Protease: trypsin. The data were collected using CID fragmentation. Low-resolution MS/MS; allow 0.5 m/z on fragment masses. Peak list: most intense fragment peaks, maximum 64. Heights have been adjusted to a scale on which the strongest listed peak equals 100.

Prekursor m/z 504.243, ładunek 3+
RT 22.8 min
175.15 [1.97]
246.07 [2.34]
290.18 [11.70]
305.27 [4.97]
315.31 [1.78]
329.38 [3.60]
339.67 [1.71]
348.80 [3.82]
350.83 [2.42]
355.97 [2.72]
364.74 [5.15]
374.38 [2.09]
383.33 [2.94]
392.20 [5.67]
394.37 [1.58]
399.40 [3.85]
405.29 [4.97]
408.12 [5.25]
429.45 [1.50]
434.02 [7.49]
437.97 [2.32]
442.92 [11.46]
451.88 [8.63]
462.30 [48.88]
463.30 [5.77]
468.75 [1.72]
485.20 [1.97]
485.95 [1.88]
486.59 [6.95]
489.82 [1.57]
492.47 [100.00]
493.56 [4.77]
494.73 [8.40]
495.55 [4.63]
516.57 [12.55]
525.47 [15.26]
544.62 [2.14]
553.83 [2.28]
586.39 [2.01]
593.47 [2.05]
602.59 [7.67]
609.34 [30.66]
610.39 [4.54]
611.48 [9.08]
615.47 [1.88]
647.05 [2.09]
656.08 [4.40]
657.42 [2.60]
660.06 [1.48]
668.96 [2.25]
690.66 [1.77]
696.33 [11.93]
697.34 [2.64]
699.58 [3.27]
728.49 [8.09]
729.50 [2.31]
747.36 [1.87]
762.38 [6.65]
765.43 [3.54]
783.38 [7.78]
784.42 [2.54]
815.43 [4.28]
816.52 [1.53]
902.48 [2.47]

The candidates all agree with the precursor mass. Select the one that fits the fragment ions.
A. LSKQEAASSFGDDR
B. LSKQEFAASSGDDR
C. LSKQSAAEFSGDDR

A - LSKQEAASSFGDDR. Count the b and y ions that match: 25 for A, 14 for B and 17 for C.

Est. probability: 99%
Peak annotations:
| m/z | ion |
|---|---|
| 462.30 | y4 |
| 609.34 | y5 |
| 525.47 | b10++ |
| 516.57 | b10-H2O++ |
| 696.33 | y6 |
| 290.18 | y2 |
| 442.92 | b9-H2O++ |
| 611.48 | b12++ |
| 451.88 | b9++ |
| 728.49 | b7 |
| 783.38 | y7 |
| 392.20 | y7++ |
| 364.74 | b7++ |
| 405.29 | y3 |
| 610.39 | y5 isotope |
| 656.08 | y12++ |
| 815.43 | b8 |
| 699.58 | y13++ |
| 697.34 | y6 isotope |
| 657.42 | b6 |
| 784.42 | y7 isotope |
| 902.48 | b9 |
| 729.50 | b7 isotope |
| 553.83 | b11++ |
| 668.96 | b13++ |
| 586.39 | b5 |
| 816.52 | b8 isotope |